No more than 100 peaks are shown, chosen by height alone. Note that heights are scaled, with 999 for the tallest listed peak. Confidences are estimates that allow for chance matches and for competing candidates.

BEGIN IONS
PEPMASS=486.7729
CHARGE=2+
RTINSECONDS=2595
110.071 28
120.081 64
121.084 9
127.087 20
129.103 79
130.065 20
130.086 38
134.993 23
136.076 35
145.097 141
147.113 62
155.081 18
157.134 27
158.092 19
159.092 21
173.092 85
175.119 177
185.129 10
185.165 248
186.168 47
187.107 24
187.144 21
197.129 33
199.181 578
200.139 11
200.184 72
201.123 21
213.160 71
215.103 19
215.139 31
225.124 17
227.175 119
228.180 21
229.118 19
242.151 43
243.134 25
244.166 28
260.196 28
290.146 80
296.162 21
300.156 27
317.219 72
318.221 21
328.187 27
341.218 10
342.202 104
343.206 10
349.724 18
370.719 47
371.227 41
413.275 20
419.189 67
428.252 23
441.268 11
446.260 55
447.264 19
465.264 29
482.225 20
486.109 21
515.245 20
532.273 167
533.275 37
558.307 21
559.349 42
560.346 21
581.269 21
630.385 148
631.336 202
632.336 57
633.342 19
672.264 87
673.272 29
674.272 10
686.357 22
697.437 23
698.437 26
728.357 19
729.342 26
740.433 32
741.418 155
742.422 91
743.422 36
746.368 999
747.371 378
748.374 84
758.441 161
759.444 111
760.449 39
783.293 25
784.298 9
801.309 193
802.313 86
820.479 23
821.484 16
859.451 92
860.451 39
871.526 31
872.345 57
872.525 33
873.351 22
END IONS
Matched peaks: 175.119 y1 | 290.146 y2 | 419.189 y3 | 532.273 y4 | 631.336 y5 | 746.368 y6 | 859.451 y7 | 227.175 b2 | 342.202 b3 | 441.268 b4 | 158.092 y1-NH3 | 515.245 y4-NH3 | 728.357 y6-H2O | 729.342 y6-NH3 | 199.181 a2 | 413.275 a4 | 185.165 int. VL-CO | 187.107 int. DV-CO | 201.123 int. ID-CO | 213.160 int. VL | 215.103 int. DV | 215.139 int. LE-CO | 225.124 int. LE-H2O | 229.118 int. ID | 243.134 int. LE | 328.187 int. IDV | 186.168 int. VL-CO+i | 200.184 a2+i | 228.180 b2+i | 343.206 b3+i | 533.275 y4+i | 632.336 y5+i | 633.342 y5+2i | 747.371 y6+i | 748.374 y6+2i | 860.451 y7+i
Proposed peptides:
#1 LIDVLEN(deam)R - 99%
Modifications: deamidation on N7
Theoretical neutral mass: 971.5288 Da
Precursor error: +2.6 ppm
Matched intensity: 58%
Cleavages seen: 7 of 7
Protein: Probable ATP-dependent RNA helicase DDX23 (DDX23, Q9BUQ8)
Protein positions: 529-536

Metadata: Taxon: Homo sapiens. Digestion of the proteins employed trypsin. The peptide ions were fragmented by HCD.